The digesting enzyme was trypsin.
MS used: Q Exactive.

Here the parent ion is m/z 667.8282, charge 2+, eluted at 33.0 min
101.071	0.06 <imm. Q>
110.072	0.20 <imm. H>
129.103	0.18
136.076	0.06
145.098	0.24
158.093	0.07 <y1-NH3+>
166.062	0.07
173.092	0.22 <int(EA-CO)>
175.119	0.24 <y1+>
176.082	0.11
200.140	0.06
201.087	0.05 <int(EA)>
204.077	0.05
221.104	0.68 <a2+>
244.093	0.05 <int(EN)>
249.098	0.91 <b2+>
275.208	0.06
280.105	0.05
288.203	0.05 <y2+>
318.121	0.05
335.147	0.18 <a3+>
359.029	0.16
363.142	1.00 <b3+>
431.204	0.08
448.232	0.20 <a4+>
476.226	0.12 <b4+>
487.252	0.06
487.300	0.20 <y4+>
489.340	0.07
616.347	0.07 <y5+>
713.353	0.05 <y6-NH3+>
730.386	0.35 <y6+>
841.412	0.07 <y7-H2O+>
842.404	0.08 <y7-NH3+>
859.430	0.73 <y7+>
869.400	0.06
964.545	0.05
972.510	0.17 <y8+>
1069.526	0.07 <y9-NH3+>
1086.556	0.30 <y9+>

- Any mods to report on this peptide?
  Yes. Modification(s): cyclisation to pyroglutamate on the N-terminus.

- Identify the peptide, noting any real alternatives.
  [-17.0265]-QHNIENEAQLR
Conf.: 99%

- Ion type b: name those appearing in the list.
  b2, b3 and b4.

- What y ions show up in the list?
  y1, y2, y4, y5, y6, y7, y8 and y9.

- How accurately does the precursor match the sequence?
  The error is +3.3 ppm, given a calculated m/z of 667.8260.